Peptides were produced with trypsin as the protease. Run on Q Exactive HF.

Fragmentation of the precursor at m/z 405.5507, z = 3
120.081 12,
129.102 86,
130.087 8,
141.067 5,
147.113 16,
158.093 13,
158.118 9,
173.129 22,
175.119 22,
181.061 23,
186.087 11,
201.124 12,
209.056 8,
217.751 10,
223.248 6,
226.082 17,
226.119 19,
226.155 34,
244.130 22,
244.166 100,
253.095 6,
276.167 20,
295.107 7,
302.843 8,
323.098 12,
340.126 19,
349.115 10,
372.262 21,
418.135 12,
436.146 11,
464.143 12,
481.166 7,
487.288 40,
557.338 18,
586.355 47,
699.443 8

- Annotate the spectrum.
  m/z 147.11: y1 +K
m/z 244.17: y2 +P
m/z 372.26: y3 +K
m/z 487.29: y4 +D
m/z 586.36: y5 +V
m/z 699.44: y6 +I
m/z 129.10: y1-H2O
m/z 130.09: y1-NH3
m/z 226.16: y2-H2O
m/z 226.08: b2-H2O
m/z 340.13: b3-H2O

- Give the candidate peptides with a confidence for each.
  - ENNASIVDKPK (near certain, 99%)

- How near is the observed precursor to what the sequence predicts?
  Theoretical m/z = 405.5507, thus error = 0.0 ppm.

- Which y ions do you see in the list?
  y1, y2, y3, y4, y5 and y6.

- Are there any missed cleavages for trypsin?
  It has none.